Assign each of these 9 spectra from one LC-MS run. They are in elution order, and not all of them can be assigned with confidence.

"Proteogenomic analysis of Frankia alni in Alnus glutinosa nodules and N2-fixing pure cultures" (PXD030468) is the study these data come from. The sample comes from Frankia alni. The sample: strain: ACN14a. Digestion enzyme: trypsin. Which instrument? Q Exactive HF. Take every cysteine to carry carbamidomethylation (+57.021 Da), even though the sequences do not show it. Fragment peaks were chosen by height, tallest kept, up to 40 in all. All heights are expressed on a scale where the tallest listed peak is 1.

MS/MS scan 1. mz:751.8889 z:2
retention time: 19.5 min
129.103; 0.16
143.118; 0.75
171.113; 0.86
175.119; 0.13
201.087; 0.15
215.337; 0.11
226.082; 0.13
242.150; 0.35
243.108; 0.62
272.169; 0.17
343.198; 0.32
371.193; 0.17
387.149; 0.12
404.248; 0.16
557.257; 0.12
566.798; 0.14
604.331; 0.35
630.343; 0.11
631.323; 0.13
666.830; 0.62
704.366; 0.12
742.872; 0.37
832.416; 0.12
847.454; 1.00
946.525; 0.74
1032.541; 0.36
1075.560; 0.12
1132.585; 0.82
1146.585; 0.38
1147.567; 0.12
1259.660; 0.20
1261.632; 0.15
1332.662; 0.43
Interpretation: unassigned
Precursor neutral mass: 1501.763 Da

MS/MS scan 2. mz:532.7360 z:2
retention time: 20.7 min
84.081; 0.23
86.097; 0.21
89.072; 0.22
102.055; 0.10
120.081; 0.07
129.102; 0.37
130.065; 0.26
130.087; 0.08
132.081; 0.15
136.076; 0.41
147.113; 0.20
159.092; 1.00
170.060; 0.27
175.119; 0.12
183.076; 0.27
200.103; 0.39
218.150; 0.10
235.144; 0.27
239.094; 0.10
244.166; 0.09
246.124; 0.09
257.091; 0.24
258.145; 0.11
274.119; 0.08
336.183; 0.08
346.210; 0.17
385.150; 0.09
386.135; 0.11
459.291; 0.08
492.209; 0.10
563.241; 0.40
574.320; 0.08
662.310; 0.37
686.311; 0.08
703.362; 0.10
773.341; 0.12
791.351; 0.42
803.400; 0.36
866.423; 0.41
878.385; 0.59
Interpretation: WSEVARDDS (prob. 98%)
PTMs: none; Precursor mass error: +0.4 ppm; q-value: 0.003; Precursor neutral mass: 1063.457 Da
Peaks accounted for:
immonium W 159.092
y(8) 878.385
y(7) 791.351
y(5) 563.241
y(6) 662.310
y(7)-H2O 773.341
y(4) 492.209
immonium E 102.055
a(2) 246.124
b(3)-H2O 385.150
b(2) 274.119
Probably mixed in: AQYEDIAQK/2 at m/z 533.26, with y(1) 147.113, b(2) 200.103, y(3) 346.210, y(4) 459.291, y(5) 574.320, y(6) 703.362, y(7) 866.423

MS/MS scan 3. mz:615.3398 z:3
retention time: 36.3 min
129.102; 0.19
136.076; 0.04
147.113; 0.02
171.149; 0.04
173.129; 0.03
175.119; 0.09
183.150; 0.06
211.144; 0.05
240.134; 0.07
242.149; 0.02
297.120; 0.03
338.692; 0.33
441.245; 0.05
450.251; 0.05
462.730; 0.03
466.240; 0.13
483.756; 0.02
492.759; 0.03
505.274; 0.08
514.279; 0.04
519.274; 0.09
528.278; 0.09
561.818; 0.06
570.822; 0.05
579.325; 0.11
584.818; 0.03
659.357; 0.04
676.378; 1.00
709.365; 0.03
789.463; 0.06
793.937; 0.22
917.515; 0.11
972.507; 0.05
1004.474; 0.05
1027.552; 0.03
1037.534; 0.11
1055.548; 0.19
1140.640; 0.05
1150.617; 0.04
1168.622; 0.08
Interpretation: none found
Precursor neutral mass: 1842.998 Da

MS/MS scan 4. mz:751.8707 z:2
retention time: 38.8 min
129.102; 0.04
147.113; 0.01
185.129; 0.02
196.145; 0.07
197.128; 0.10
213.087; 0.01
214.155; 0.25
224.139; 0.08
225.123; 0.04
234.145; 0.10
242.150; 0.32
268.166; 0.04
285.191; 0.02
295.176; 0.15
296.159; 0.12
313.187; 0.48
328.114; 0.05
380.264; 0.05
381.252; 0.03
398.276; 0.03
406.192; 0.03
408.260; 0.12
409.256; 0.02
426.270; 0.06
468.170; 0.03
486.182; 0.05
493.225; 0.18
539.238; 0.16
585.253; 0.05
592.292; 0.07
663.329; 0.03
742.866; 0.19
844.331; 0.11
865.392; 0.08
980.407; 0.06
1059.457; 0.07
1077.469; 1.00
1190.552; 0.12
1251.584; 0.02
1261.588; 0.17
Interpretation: none found
Precursor neutral mass: 1501.727 Da

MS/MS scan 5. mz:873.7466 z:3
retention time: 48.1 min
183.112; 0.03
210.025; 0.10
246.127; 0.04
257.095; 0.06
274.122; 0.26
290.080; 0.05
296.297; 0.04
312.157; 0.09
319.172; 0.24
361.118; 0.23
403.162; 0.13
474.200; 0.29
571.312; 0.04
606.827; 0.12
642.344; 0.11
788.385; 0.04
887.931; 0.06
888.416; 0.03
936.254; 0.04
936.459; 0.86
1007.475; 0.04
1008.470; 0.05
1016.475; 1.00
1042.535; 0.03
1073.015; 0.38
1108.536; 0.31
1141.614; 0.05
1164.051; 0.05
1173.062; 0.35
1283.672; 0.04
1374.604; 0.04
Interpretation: unidentified
Precursor neutral mass: 2618.218 Da

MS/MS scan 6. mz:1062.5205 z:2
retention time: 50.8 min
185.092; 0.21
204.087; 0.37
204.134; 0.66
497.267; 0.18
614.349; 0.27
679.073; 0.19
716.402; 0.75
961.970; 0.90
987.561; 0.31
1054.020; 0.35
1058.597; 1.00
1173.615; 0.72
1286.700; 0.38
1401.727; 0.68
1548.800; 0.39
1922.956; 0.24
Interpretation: no peptide assigned
Precursor neutral mass: 2123.026 Da

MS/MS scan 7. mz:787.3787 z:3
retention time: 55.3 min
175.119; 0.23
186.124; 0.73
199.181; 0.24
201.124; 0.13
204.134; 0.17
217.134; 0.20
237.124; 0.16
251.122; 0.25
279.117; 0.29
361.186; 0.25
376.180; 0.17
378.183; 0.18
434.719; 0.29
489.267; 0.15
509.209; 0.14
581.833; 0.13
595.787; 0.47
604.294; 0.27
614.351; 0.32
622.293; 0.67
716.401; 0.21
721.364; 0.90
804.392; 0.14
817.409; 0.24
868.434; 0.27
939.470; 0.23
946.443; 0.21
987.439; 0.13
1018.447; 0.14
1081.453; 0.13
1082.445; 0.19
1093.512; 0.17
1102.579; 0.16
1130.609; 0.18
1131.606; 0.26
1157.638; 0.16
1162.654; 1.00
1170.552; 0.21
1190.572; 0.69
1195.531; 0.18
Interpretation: unidentified
Precursor neutral mass: 2359.114 Da

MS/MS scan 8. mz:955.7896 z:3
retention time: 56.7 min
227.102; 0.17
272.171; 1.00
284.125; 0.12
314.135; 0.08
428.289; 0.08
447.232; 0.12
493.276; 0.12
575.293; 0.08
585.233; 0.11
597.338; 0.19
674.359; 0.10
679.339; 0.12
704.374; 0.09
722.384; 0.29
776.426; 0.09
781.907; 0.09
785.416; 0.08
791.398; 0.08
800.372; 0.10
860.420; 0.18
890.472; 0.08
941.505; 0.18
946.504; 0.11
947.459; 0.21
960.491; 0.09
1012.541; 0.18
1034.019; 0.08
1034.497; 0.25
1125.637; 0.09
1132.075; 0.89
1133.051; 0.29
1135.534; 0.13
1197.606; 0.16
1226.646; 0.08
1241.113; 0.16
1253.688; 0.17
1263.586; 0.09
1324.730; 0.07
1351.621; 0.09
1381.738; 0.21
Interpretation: TGPESMPVFGDRQLNDEDAAAVAAYIK (prob. 60%)
Precursor neutral mass: 2864.347 Da
Peaks accounted for:
y(21)²⁺ 1132.075
y(23)²⁺ 1241.113
y(22)²⁺ 1197.606
internal GPE 284.125
b(6)-H2O 585.233
y(18)²⁺ 960.491
b(26)-NH3²⁺ 1351.621
y(19)²⁺ 1034.019
internal PES 314.135

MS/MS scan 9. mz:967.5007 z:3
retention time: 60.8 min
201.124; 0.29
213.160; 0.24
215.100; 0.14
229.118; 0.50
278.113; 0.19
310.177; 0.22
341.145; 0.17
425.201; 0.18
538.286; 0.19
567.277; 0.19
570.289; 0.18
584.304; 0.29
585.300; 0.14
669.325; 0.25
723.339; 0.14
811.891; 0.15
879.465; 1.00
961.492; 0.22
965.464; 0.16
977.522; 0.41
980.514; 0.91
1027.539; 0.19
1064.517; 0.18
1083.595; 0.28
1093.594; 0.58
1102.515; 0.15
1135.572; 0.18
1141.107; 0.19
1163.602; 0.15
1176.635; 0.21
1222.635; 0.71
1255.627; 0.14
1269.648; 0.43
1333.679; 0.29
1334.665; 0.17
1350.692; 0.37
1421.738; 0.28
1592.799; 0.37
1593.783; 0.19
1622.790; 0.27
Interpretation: not identified
Precursor neutral mass: 2899.480 Da